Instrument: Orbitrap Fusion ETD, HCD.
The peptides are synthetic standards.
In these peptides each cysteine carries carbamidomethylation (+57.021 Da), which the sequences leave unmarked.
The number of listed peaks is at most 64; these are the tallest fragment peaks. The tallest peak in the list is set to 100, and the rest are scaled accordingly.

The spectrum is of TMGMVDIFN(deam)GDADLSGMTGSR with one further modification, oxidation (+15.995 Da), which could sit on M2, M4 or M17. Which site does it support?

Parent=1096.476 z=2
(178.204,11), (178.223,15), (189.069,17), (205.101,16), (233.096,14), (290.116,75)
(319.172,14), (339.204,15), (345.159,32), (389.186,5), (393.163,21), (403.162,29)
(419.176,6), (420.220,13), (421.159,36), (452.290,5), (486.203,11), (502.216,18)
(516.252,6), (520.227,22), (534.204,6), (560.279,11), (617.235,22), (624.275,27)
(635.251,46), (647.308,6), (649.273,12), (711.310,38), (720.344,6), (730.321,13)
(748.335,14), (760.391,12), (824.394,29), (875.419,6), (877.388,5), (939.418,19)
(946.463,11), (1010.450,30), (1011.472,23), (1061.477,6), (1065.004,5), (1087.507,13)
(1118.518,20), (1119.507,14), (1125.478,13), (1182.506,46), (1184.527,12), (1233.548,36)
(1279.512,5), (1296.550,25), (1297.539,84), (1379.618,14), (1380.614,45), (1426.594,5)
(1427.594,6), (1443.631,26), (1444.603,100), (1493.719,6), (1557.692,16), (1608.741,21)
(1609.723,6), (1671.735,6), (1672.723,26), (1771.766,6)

M17 is the site: TMGMVDIFN(deam)GDADLSGM(ox)TGSR. Ion evidence (b6 at 635.251, y13 at 1297.539 and y14 at 1444.603) fits M17, not M4. Ion(s) b3 at 290.116, y13 at 1297.539 and y14 at 1444.603: match for M17, no match for M2.

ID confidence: 98%
Peak assignments:
- 1444.603: y14
- 1297.539: y13
- 290.116: b3
- 635.251: b6
- 1182.506: b11
- 1380.614: y14-CH4SO
- 711.310: y7
- 1233.548: y13-CH4SO
- 421.159: b4
- 1010.450: b9
- 403.162: GMVD internal
- 824.394: y8
- 624.275: y6
- 1672.723: y16
- 520.227: b5
- 617.235: b6-H2O
- 393.163: a4
- 1118.518: y12-CH4SO
- 939.418: y9
- 502.216: b5-H2O
- 189.069: MG internal
- 205.101: a2
- 1557.692: y15
- 748.335: b7
- 233.096: b2
- 319.172: y3
- 1119.507: y12-CH4SO isotope
- 420.220: y4
- 1125.478: y11
- 730.321: b7-H2O
- 649.273: y13^2
- 760.391: y8-CH4SO
- 560.279: y6-CH4SO
- 946.463: y10-CH4SO
- 647.308: y7-CH4SO
- 1427.594: y14-NH3
- 1061.477: y11-CH4SO
- 1771.766: y17
- 419.176: MGMV internal
- 875.419: y9-CH4SO
- 720.344: a7
- 877.388: b8-H2O
- 1426.594: y14-H2O
- 1279.512: y13-H2O